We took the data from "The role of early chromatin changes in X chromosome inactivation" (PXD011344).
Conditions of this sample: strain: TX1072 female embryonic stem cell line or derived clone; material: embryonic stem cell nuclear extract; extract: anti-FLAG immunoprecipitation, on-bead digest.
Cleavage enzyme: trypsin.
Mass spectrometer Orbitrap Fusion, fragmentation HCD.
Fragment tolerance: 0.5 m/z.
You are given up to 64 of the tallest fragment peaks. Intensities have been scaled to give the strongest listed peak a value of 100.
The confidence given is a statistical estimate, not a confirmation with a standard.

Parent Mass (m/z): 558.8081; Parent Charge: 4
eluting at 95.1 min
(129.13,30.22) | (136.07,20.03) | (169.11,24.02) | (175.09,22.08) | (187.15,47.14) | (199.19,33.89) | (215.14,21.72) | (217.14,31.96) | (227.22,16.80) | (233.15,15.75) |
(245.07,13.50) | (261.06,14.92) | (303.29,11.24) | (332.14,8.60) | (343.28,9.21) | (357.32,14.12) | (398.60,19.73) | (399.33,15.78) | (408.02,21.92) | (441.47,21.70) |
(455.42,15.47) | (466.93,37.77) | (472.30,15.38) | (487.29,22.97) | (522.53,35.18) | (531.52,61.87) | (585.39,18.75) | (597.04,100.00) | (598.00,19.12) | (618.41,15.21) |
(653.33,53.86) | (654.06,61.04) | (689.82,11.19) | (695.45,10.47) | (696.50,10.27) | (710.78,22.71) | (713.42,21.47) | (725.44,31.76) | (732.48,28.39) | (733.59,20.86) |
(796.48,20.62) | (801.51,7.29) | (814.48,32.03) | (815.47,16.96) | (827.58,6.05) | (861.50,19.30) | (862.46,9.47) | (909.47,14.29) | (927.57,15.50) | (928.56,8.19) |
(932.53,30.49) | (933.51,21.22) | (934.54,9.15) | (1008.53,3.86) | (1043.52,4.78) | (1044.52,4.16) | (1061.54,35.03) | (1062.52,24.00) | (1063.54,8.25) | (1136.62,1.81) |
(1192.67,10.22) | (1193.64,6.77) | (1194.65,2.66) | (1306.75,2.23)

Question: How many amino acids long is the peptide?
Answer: Peptide length = 19 residues.

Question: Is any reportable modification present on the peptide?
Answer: Negative.

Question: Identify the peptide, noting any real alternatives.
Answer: TLKEIQTLLMEAENMALKR (very high, 99%)

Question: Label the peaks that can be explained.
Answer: 175.09 (y1+), 187.15 (a2+), 215.14 (b2+), 303.29 (y2+), 343.28 (b3+), 357.32 (b6++), 408.02 (b7++), 466.93 (y8++), 472.30 (b4+), 487.29 (y4+), 531.52 (y9++), 585.39 (b5+), 597.04 (y10++), 618.41 (y5+), 653.33 (y11++), 695.45 (b6-H2O+), 713.42 (b6+), 732.48 (y6+), 796.48 (b7-H2O+), 814.48 (b7+), 815.47 (b7+ isotope), 861.50 (y7+), 862.46 (y7+ isotope), 927.57 (b8+), 928.56 (b8+ isotope), 932.53 (y8+), 933.51 (y8+ isotope), 1043.52 (y9-H2O+), 1061.54 (y9+), 1062.52 (y9+ isotope), 1192.67 (y10+), 1193.64 (y10+ isotope)